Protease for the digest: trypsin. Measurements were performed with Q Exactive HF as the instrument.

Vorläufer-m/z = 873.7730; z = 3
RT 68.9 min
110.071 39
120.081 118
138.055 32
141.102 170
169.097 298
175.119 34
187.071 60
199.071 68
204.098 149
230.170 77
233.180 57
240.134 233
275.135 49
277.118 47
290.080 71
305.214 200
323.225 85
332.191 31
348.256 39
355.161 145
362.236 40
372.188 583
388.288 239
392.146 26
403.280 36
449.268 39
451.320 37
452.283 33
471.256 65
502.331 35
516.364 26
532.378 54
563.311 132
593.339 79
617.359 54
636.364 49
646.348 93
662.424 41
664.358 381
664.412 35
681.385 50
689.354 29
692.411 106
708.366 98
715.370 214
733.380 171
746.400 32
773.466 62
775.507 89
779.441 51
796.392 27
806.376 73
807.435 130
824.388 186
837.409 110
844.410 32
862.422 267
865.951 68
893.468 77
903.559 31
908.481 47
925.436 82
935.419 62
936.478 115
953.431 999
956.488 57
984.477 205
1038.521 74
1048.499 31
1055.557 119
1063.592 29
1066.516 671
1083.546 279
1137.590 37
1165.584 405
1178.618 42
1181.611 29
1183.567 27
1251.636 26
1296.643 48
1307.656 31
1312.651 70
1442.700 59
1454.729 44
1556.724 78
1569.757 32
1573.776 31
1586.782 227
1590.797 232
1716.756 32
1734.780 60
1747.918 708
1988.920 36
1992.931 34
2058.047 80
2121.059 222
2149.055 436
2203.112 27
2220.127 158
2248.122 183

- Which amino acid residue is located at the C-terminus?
  Residue: asparagine (N).

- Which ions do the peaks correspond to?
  {"120.081": "immonium F", "141.102": "internal-PA-28", "169.097": "internal-PA", "187.071": "y2-17", "204.098": "y2", "240.134": "internal-PAA", "275.135": "y3", "277.118": "internal-FE", "290.080": "internal-C(cam)E", "305.214": "intact tag", "355.161": "y4-17", "362.236": "b1", "372.188": "y4", "392.146": "internal-FED", "449.268": "b2", "452.283": "y6^2", "471.256": "y5", "532.378": "internal-K(tmtpro)V", "563.311": "b3", "593.339": "internal-C(cam)K(tmtpro)", "636.364": "a4", "646.348": "b4-18", "664.358": "b4", "692.411": "internal-C(cam)K(tmtpro)V", "708.366": "internal-DC(cam)K(tmtpro)", "796.392": "a5", "806.376": "b5-18", "807.435": "internal-DC(cam)K(tmtpro)V", "824.388": "b5", "837.409": "internal-EDC(cam)K(tmtpro)", "903.559": "y6", "925.436": "a6", "935.419": "b6-18", "953.431": "b6", "1038.521": "a7", "1048.499": "b7-18", "1063.592": "y7", "1066.516": "b7", "1137.590": "a8", "1165.584": "b8", "1178.618": "y8", "1307.656": "y9", "1312.651": "b9", "1454.729": "y10", "1556.724": "b11", "1716.756": "b12", "2121.059": "a13", "2149.055": "b13", "2220.127": "a14", "2248.122": "b14"}

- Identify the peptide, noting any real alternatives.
    (tmtpro)-GSNTC(cam)ELVFEDC(cam)K(tmtpro)VPAAN: firm, 99%

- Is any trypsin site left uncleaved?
  1 altogether: after K13.

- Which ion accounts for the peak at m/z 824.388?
  Ion b5 is the peak at m/z 824.388: the first 5 residues (GSNTC), charge 1+.

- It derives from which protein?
  Isovaleryl-CoA dehydrogenase, mitochondrial (Ivd, P12007), residues 248 to 265.

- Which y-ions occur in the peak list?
  y2, y3, y4, y5, y6, y7, y8, y9 and y10.